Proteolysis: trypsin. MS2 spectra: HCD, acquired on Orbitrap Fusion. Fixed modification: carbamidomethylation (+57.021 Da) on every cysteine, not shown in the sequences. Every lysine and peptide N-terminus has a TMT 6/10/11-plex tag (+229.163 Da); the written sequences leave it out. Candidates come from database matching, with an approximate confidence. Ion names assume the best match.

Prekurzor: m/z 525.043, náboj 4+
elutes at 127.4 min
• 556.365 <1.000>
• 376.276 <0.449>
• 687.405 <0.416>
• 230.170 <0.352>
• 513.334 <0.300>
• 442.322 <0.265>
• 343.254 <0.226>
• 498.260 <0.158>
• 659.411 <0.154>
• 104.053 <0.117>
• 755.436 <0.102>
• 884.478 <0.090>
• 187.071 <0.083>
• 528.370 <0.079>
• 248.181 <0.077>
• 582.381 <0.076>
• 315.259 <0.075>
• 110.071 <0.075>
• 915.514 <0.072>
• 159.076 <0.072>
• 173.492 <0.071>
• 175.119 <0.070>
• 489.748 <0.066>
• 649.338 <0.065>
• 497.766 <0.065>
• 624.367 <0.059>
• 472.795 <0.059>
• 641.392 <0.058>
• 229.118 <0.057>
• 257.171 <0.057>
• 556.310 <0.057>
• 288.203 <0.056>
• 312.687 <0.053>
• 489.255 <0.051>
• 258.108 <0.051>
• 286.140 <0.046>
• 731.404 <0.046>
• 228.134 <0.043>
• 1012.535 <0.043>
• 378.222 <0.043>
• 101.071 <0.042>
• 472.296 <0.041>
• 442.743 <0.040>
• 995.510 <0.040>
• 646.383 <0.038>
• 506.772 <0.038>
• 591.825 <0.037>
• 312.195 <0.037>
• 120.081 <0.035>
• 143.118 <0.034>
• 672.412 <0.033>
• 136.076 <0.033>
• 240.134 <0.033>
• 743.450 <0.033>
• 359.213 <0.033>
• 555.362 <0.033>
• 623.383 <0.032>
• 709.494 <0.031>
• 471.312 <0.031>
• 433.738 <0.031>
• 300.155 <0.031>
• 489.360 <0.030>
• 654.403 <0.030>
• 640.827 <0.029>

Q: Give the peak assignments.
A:
376.276 → y1 +K
513.334 → y2 +H
257.171 → y2(2+)
641.392 → y3 +Q
755.436 → y4 +N
378.222 → y4(2+)
884.478 → y5 +E
442.743 → y5(2+)
1012.535 → y6 +Q
506.772 → y6(2+)
556.310 → y7(2+) +V
591.825 → y8(2+) +A
649.338 → y9(2+) +D
343.254 → b1 +L
442.322 → b2 +V
556.365 → b3 +N
687.405 → b4 +M
915.514 → b6 +LD
623.383 → y3-18
624.367 → y3-17
312.687 → y3-17(2+)
433.738 → y5-18(2+)
995.510 → y6-17
497.766 → y6-18(2+)
498.260 → y6-17(2+)
640.827 → y9-17(2+)
315.259 → a1
528.370 → a3
659.411 → a4
159.076 → internal DA-28
187.071 → internal DA
228.134 → internal VQ
229.118 → internal LD
258.108 → internal QE
286.140 → internal DAV
300.155 → internal LDA
101.071 → Q immonium
104.053 → M immonium
110.071 → H immonium
230.170 → cleaved tag

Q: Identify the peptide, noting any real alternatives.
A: LVNMLDAVQENQHK (99%)